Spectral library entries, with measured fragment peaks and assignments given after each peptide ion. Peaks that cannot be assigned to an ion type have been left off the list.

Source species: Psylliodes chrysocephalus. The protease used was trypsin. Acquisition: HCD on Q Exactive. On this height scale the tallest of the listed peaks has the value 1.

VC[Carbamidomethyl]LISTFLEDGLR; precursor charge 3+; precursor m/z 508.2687
120.081   1.00 immonium F, 133.043   0.02 immonium C(cam), 158.092   0.03 y1-NH3, 175.120   0.16 y1, 183.112   0.02 internal-IS-H2O,
199.180   0.10 internal-LI-CO, 201.123   0.05 internal-IS, 215.138   0.08 internal-LE-CO, 227.175   0.05 internal-LI, 233.165   0.09 internal-FL-CO,
243.133   0.08 internal-LE, 246.126   0.02 internal-C[Carbamidomethyl]L-CO, 260.106   0.14 b2, 261.159   0.03 internal-FL, 274.121   0.08 internal-C[Carbamidomethyl]L,
288.202   0.02 y2, 345.224   0.40 y3, 351.690   0.05 y6++, 373.190   0.15 b3, 387.205   0.07 internal-C[Carbamidomethyl]LI,
460.252   0.34 y4, 486.275   0.10 b4, 555.293   0.02 b5-H2O, 571.286   0.10 y5-H2O, 589.294   0.64 y5,
656.340   0.05 b6-H2O, 702.378   0.34 y6, 849.440   0.06 y7, 1037.526   0.02 y9
Reliability: firm

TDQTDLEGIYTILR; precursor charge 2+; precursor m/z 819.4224
136.076   0.11 immonium Y, 175.119   0.23 y1, 189.087   0.13 a2, 212.102   0.08 internal-QT-H2O, 217.082   0.31 b2,
230.113   0.08 internal-QT, 243.133   0.07 internal-LE, 244.092   0.14 internal-DQ, 288.203   0.16 y2, 327.130   0.17 b3-H2O,
328.111   0.06 b3-NH3, 345.140   0.42 b3, 401.286   0.11 y3, 428.176   0.10 b4-H2O, 446.190   0.13 b4,
460.169   0.08 internal-DQTD, 502.335   0.22 y4, 543.204   0.12 b5-H2O, 544.194   0.05 b5-NH3, 561.216   0.17 b5,
656.284   0.09 b6-H2O, 665.398   0.52 y5, 674.295   0.06 b6, 702.385   0.15 y12-H2O++, 778.485   0.10 y6,
835.504   1.00 y7, 946.529   0.07 y8-H2O, 964.547   0.77 y8, 1077.631   0.43 y9, 1192.658   0.48 y10,
1293.705   0.41 y11
Reliability: firm

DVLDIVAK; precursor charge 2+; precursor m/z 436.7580
72.081   0.09 immonium V, 84.081   0.04 immonium K-NH3, 86.097   0.50 immonium L/I, 88.040   0.02 a1, 129.102   0.07 y1-H2O,
130.086   0.04 y1-NH3, 147.113   0.10 y1, 171.113   0.01 internal-VA, 185.165   0.04 internal-VL-CO, 187.108   1.00 a2,
200.139   0.08 y2-H2O, 201.123   0.04 y2-NH3, 213.160   0.02 internal-VL, 215.103   0.21 b2, 218.150   0.10 y2,
229.119   0.05 internal-LD, 317.218   0.06 y3, 328.186   0.04 b3, 329.710   0.01 y6++, 342.202   0.08 internal-LDI,
399.226   0.03 internal-DIVA, 430.301   0.06 y4, 441.272   0.02 internal-VLDI, 545.328   0.08 y5, 658.414   0.17 y6
Reliability: firm

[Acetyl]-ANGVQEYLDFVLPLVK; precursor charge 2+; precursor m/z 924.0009
129.102   0.06 y1-H2O, 136.076   0.13 immonium Y, 147.113   0.10 y1, 172.072   0.07 internal-NG, 183.149   0.13 internal-LP-CO,
201.124   0.03 internal-LD-CO, 211.143   0.16 internal-LP, 228.098   0.22 b2, 228.135   0.03 internal-VQ, 229.119   0.04 internal-LD,
246.182   0.09 y2, 258.109   0.19 internal-QE, 271.140   0.07 internal-NGV, 285.120   1.00 b3, 310.213   0.08 internal-VLP,
356.193   0.16 a4, 367.164   0.03 b4-NH3, 384.188   0.41 b4, 421.174   0.07 internal-QEY, 456.318   0.99 y4,
512.251   0.12 b5, 569.403   0.27 y5, 641.289   0.31 b6, 668.469   0.07 y6, 723.400   0.08 y12-H2O++,
804.352   0.09 b7, 815.536   0.10 y7, 917.440   0.04 b8, 930.570   0.17 y8, 1206.719   0.16 y10,
1335.746   0.09 y11, 1446.779   0.08 y12-NH3, 1463.818   0.14 y12
Reliability: firm

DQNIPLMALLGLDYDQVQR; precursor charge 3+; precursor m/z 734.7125
175.118   0.18 y1, 244.093   0.66 b2, 303.176   0.13 y2, 358.135   0.42 b3, 402.245   0.10 y3,
413.220   0.11 internal-PLMA, 526.304   0.14 internal-PLMAL, 530.305   0.15 y4, 645.335   0.12 y5, 681.352   0.12 b6,
808.397   0.31 y6, 883.429   0.42 b8, 923.418   0.68 y7, 1036.519   0.10 y8, 1093.531   1.00 y9,
1206.598   0.10 y10
Reliability: firm

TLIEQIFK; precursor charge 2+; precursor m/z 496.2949
74.061   0.05 a1, 84.045   0.04 immonium E-H2O, 84.081   0.07 immonium K-NH3, 86.097   0.41 immonium L/I, 101.071   0.07 immonium Q,
102.055   0.03 immonium E, 120.081   0.13 immonium F, 129.102   0.07 y1-H2O, 130.086   0.04 y1-NH3, 147.113   0.09 y1,
187.144   1.00 a2, 197.128   0.02 b2-H2O, 199.181   0.06 internal-LI-CO, 215.139   0.30 b2, 227.175   0.03 internal-LI,
243.134   0.06 internal-IE, 258.109   0.03 internal-EQ, 294.181   0.09 y2, 356.218   0.03 internal-LIE, 371.192   0.14 internal-IEQ,
389.228   0.02 y6++, 407.265   0.05 y3, 484.278   0.03 internal-LIEQ, 535.325   0.05 y4, 646.357   0.02 y5-H2O,
664.367   0.13 y5, 777.451   0.29 y6
Reliability: firm